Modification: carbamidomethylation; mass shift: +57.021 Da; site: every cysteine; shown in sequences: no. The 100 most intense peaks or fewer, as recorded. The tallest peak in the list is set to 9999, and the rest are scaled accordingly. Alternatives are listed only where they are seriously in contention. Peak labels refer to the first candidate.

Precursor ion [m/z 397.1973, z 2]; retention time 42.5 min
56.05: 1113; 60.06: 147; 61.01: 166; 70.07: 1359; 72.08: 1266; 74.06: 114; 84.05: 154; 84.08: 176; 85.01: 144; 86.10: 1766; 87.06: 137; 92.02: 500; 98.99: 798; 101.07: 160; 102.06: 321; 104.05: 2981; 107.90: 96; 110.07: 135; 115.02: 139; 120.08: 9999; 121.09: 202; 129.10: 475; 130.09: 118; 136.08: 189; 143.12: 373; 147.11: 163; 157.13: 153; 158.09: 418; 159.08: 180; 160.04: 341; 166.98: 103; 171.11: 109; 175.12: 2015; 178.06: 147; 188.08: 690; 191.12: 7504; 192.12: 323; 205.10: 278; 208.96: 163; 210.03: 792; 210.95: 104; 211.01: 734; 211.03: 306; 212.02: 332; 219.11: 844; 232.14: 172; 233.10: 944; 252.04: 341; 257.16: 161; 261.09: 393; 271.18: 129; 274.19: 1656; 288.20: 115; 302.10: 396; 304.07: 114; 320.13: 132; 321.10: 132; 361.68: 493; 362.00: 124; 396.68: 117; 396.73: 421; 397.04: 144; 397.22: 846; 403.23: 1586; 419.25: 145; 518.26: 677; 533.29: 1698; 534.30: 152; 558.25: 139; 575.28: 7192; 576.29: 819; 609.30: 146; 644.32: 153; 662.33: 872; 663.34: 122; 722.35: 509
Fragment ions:
120.08 → imm(F)
191.12 → a2
575.28 → y5
175.12 → y1
274.19 → y2
403.23 → y3
72.08 → imm(V)
219.11 → b2
576.29 → y5 13C
518.26 → y4
722.35 → y6
361.68 → y6^2
158.09 → y1-NH3
302.10 → internal-GDE
192.12 → a2 13C
102.06 → imm(E)
205.10 → internal-FG
121.09 → imm(F) 13C
257.16 → y2-NH3
84.05 → imm(E-H2O)
558.25 → y5-NH3
320.13 → internal-FGD
Ranking: {"AFGDEVR": "99%"}
Formula: C34H52N10O12
Matched intensity: 62%
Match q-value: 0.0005
Measured neutral mass: 792.380 Da
Residues the ladder does not order: none

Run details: The enzyme used for digestion was trypsin. Instrument: Q Exactive.